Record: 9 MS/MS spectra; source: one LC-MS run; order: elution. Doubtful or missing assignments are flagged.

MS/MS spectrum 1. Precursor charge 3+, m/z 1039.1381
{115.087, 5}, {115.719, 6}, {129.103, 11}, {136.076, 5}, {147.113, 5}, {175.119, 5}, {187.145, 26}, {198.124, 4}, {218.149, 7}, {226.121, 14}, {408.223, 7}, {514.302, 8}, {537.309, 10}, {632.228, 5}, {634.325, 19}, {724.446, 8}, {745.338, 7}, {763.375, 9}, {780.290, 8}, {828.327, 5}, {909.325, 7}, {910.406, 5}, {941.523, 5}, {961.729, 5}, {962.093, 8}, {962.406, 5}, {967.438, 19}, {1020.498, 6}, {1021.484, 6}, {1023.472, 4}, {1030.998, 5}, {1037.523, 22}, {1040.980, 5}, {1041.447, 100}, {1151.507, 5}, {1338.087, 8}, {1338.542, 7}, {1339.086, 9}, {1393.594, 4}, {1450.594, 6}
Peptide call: TIPQGDSDIDGNGHGTHC[Carbamidomethyl]AGTIGSNDYGVAK via the M+1 peak, 35% / TIPQGDSDIDGN[Deamidated]GHGTHC[Carbamidomethyl]AGTIGSNDYGVAK, 20%
Annotated peaks for the leading candidate: 129.10 is y(1)-H2O, 136.08 is imm. Y, 147.11 is y(1), 187.15 is a(2), 218.15 is y(2), 537.31 is y(5), 634.33 is y(6)-H2O, 910.41 is b(9)-NH3, 1338.09 is y(27)²⁺, 1393.59 is y(28)-NH3²⁺

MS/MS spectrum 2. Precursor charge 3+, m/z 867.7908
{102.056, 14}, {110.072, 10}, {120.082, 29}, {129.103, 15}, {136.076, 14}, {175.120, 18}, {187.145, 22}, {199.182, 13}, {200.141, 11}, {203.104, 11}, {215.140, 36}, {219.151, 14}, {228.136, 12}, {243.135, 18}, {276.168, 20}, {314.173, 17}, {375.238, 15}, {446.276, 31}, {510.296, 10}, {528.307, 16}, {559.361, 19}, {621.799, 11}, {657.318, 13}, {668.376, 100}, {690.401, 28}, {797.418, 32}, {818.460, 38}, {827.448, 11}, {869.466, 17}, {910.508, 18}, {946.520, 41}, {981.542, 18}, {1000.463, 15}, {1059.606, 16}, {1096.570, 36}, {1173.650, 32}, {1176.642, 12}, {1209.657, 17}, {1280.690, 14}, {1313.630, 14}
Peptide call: TTENPAKEEIEAINLQQMIAVTR via the M+2 peak, 99%
Protein match: Oxysterol-binding protein (OSH4, A0A1D8PHG1); Protein positions: 68-90
Annotated peaks: 102.06 is imm. E, 175.12 is y(1), 203.10 is b(2), 276.17 is y(2), 314.17 is int(IEA), 375.24 is y(3), 446.28 is y(4), 559.36 is y(5), 621.80 is b(11)²⁺, 657.32 is b(12)²⁺, 690.40 is y(6), 818.46 is y(7), 946.52 is y(8), 1000.46 is b(9), 1059.61 is y(9), 1173.65 is y(10), 1313.63 is b(12)

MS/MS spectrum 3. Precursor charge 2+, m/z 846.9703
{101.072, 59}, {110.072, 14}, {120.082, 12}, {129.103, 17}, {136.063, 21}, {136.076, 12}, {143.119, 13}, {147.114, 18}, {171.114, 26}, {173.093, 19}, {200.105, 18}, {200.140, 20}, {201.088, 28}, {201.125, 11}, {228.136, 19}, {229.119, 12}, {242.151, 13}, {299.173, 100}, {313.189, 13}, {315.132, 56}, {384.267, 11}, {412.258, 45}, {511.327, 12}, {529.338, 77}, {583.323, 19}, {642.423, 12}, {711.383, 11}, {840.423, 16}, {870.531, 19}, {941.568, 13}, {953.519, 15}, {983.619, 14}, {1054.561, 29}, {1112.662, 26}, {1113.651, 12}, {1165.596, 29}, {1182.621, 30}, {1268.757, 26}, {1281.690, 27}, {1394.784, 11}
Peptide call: VAQLVQTLEQHDALK, 99%
Protein match: ATP synthase subunit alpha (ATP1, A0A1D8PDC4); Protein positions: 251-265
Annotated peaks: 101.07 is imm. Q, 110.07 is imm. H, 129.10 is y(1)-H2O, 143.12 is a(2), 147.11 is y(1), 171.11 is b(2), 200.11 is int(AQ), 200.14 is int(VQ-CO), 228.14 is int(VQ), 242.15 is int(QL), 299.17 is b(3), 313.19 is int(AQL), 412.26 is b(4), 511.33 is b(5), 583.32 is y(5), 711.38 is y(6), 840.42 is y(7), 953.52 is y(8), 1054.56 is y(9), 1165.60 is y(10)-NH3, 1182.62 is y(10), 1281.69 is y(11), 1394.78 is y(12)

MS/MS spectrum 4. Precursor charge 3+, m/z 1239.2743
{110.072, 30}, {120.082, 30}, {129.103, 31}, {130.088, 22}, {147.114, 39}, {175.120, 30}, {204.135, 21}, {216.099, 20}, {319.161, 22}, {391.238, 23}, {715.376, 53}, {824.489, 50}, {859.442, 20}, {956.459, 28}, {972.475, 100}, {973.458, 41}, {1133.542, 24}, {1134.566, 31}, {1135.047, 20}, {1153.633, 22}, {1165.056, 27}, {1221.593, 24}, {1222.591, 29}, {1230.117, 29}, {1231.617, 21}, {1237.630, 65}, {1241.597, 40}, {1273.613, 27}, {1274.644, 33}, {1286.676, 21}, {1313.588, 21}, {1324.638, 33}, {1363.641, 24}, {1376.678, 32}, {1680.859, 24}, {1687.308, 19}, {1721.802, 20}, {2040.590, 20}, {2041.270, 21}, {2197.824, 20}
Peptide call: HDRPGLLSM[Oxidation]ANAGPNTNGSQFFITTVPC[Carbamidomethyl]PWLDGK via the M+1 peak, 55%
Annotated peaks: 110.07 is imm. H, 120.08 is imm. F, 129.10 is y(1)-H2O, 130.09 is y(1)-NH3, 147.11 is y(1), 204.14 is y(2), 319.16 is y(3), 715.38 is y(6), 859.44 is b(8)-NH3, 972.48 is y(8), 1165.06 is b(22)²⁺, 1221.59 is b(23)²⁺, 1273.61 is y(11), 1363.64 is b(26)-NH3²⁺, 1680.86 is y(14)

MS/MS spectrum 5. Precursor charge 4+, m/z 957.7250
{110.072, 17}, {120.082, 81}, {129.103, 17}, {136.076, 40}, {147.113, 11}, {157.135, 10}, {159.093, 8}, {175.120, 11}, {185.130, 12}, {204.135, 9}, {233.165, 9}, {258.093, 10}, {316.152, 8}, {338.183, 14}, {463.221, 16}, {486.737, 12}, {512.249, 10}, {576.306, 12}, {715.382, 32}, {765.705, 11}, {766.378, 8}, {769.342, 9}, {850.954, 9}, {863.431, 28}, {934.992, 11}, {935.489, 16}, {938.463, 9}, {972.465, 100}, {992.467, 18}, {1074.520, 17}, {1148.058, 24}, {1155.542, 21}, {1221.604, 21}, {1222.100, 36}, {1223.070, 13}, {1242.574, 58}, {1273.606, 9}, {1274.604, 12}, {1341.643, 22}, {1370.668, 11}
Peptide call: KHDRPGLLSMANAGPNTN[Deamidated]GSQFFITTVPC[Carbamidomethyl]PWLDGK, 60% / KHDRPGLLSMAN[Deamidated]AGPNTNGSQFFITTVPC[Carbamidomethyl]PWLDGK, 15% / KHDRPGLLSMANAGPN[Deamidated]TNGSQFFITTVPC[Carbamidomethyl]PWLDGK, 10%
Protein match: Peptidyl-prolyl cis-trans isomerase (CPR3, Q5ALM6); Protein positions: 116-150
Annotated peaks for the leading candidate: 110.07 is imm. H, 120.08 is imm. F, 129.10 is y(1)-H2O, 147.11 is y(1), 159.09 is imm. W, 204.14 is y(2), 258.09 is int(PC[Carbamidomethyl]), 486.74 is y(8)²⁺, 512.25 is int(PWLD), 715.38 is y(6), 765.71 is b(22)³⁺, 769.34 is int(PC[Carbamidomethyl]PWLD), 938.46 is b(18)²⁺, 972.47 is y(8), 1074.52 is b(21)²⁺, 1148.06 is b(22)²⁺, 1370.67 is b(26)-NH3²⁺

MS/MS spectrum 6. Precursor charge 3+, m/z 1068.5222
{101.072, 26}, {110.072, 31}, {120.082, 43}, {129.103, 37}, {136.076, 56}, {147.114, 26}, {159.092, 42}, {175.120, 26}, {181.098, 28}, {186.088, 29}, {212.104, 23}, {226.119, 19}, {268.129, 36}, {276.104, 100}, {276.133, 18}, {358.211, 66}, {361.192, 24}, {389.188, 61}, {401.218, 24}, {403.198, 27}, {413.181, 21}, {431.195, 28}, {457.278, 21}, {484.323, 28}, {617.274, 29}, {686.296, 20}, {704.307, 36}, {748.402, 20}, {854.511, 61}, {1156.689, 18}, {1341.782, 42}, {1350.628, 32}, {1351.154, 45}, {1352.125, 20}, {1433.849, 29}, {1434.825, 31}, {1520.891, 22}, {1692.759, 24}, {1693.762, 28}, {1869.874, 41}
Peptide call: GAM[Oxidation]IIPTLYPALHDPEVYDEPDSFIPER via the M+2 peak, 55%
Annotated peaks: 101.07 is a(2), 110.07 is imm. H, 120.08 is imm. F, 136.08 is imm. Y, 175.12 is y(1), 212.10 is b(3)-CH4SO, 276.10 is b(3), 358.21 is int(FIP), 361.19 is a(4), 389.19 is b(4), 401.22 is y(3), 748.40 is y(6), 1350.63 is y(23)²⁺, 1692.76 is y(14), 1693.76 is y(14) isotope

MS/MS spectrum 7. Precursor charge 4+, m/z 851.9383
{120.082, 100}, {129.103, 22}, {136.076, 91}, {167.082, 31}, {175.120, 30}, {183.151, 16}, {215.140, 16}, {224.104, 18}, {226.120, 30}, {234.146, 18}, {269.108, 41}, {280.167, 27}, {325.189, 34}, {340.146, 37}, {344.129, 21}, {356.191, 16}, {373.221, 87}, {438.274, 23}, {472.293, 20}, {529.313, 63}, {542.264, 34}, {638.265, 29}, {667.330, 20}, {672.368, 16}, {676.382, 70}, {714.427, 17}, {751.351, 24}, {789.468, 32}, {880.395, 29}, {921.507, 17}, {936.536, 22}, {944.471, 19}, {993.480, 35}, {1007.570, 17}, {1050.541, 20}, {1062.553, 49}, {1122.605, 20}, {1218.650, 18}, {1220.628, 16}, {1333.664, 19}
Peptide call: MHAPAKPTDIPIATNDTLTEYDAFLFGVPTR via the M+2 peak, 85%
Protein match: NAD(P)H quinone oxidoreductase YCP4 (YCP4, A0A1D8PT03); Protein positions: 49-79
Annotated peaks: 120.08 is imm. F, 136.08 is imm. Y, 175.12 is y(1), 215.14 is int(TL), 269.11 is b(2), 340.15 is b(3), 356.19 is y(3)-NH3, 373.22 is y(3), 472.29 is y(4), 529.31 is y(5), 672.37 is b(13)²⁺, 676.38 is y(6), 789.47 is y(7), 936.54 is y(8), 1007.57 is y(9), 1050.54 is b(20)-H2O²⁺, 1062.55 is b(10), 1122.61 is y(10), 1218.65 is y(22)-H2O²⁺

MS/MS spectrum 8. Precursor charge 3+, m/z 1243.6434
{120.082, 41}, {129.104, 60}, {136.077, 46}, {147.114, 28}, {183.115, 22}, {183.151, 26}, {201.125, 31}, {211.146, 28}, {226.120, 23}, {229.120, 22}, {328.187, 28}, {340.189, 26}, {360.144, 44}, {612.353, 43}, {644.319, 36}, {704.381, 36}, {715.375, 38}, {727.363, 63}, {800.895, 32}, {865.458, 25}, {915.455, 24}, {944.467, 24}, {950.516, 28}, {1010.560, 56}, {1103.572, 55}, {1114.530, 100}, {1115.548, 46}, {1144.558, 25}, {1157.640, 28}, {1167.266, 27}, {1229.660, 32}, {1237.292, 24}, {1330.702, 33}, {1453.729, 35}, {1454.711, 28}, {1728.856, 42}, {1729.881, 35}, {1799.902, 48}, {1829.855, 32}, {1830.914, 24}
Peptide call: LDAGMRPGSTQPLEFLDVAGGTGDIAFGLLDHAEKK via the M+2 peak, 90%
Protein match: 2-methoxy-6-polyprenyl-1,4-benzoquinol methylase, mitochondrial (COQ5, Q59ZE2); Protein positions: 98-133
Annotated peaks: 120.08 is imm. F, 129.10 is y(1)-H2O, 147.11 is y(1), 183.15 is int(PL-CO), 201.13 is a(2), 211.15 is int(PL), 226.12 is int(QP), 229.12 is b(2), 328.19 is int(LDV), 340.19 is int(PLE), 612.35 is y(5), 644.32 is b(6), 727.36 is y(6), 800.90 is b(15)²⁺, 1010.56 is y(9), 1114.53 is b(11), 1157.64 is y(10), 1237.29 is prec-NH3³⁺, 1453.73 is b(14), 1799.90 is y(18)

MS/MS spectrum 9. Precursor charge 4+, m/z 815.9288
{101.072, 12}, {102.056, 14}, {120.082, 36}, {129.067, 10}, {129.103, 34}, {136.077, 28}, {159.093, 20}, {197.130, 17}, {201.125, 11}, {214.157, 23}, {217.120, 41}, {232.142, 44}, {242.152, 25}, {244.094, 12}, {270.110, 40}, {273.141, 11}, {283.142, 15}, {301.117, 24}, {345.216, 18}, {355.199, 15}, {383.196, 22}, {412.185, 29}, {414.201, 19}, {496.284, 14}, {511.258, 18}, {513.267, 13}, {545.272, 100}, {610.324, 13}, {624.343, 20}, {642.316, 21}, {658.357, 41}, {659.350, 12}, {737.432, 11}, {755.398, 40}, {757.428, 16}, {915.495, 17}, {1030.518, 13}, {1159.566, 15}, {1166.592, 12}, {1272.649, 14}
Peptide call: N[Deamidated]GQLVEIPANEVVPGDILQLEDGTVIPTDGR via the M+1 peak, 85%
Annotated peaks: 101.07 is imm. Q, 102.06 is imm. E, 197.13 is int(VP), 201.13 is int(TV), 214.16 is int(QL-CO), 232.14 is y(2), 242.15 is int(QL), 244.09 is int(NE), 270.11 is int(PGD), 273.14 is y(5)²⁺, 283.14 is int(PAN), 301.12 is b(3), 383.20 is int(PGDI), 412.19 is int(PANE), 414.20 is b(4), 511.26 is int(PANEV), 513.27 is b(5), 545.27 is y(5), 610.32 is int(PANEVV), 624.34 is int(PGDILQ), 642.32 is b(6), 658.36 is y(6), 755.40 is b(7), 757.43 is y(7), 915.50 is y(9), 1030.52 is y(10), 1159.57 is y(11), 1272.65 is y(12)

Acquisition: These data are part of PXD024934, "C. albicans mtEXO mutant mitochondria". The sample was sourced from Candida albicans. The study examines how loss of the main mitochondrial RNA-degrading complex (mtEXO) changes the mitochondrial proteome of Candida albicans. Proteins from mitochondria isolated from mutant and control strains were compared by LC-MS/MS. Digestion protease: trypsin. The peptide ions were fragmented by HCD; the mass spectrometer was LTQ Orbitrap Elite.